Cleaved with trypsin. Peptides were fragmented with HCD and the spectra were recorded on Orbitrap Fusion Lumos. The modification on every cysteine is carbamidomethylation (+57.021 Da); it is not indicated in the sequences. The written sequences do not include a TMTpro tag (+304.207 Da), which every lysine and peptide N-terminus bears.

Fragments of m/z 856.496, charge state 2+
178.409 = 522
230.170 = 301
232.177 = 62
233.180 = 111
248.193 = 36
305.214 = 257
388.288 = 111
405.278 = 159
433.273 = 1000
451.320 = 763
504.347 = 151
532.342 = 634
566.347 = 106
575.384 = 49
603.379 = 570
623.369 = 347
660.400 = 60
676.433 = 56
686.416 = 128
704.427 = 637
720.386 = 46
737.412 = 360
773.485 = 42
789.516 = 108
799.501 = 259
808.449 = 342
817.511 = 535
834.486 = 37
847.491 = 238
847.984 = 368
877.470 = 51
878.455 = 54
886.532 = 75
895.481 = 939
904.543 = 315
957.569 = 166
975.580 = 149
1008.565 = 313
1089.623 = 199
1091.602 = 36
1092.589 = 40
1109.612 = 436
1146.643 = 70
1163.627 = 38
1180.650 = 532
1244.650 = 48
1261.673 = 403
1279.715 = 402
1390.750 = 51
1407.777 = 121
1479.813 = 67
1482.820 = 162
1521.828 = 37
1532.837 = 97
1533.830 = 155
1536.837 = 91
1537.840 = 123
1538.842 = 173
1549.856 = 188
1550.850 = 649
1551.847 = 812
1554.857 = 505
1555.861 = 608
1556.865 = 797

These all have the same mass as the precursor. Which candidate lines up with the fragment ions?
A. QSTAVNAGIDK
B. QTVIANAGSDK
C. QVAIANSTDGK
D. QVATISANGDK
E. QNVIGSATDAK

D, QVATISANGDK. Matched fragment ions of the b and y series: 6 for A, 8 for B, 10 for C, 20 for D and 4 for E.

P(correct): 99%
Peaks accounted for: y1 +K (451.320), y2 +D (566.347), y3 +G (623.369), y4 +N (737.412), y5 +A (808.449), y6 +S (895.481), y7 +I (1008.565), y8 +T (1109.612), y9 +A (1180.650), y10 +V (1279.715), b1 +Q (433.273), b2 +V (532.342), b3 +A (603.379), b4 +T (704.427), b5 +I (817.511), b6 +S (904.543), b7 +A (975.580), b8 +N (1089.623), b9 +G (1146.643), b10 +D (1261.673), y4-NH3 (720.386), y6-H2O (877.470), y6-NH3 (878.455), y8-H2O (1091.602), y8-NH3 (1092.589), y9-NH3 (1163.627), b4-H2O (686.416), b5-H2O (799.501), b6-H2O (886.532), b7-H2O (957.569), b10-NH3 (1244.650), a1 (405.278), a2 (504.347), a3 (575.384), a4 (676.433), a5 (789.516), p-H2O++ (847.491), p-NH3++ (847.984), intact tag (305.214)